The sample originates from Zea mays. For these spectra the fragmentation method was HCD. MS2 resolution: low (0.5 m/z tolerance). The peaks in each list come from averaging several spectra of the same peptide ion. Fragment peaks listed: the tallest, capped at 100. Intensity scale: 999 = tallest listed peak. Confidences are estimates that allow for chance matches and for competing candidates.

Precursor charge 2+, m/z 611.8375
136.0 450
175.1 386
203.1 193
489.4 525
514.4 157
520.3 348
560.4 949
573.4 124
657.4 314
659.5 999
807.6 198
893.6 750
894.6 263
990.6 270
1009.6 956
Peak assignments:
* 489.4 = y5
* 560.4 = y6
* 659.5 = y7
* 893.6 = y9
* 894.6 = y9 M+1
* 990.6 = y10-H2O
Peptide: TIDSFVAATVAK
Estimated confidence: fairly confident
PTMs: none | Chemical formula: C55H91N13O18 | Theoretical neutral mass: 1221.6605 Da | Order not shown by the fragments: T1-D3, S4-F5, A8-K12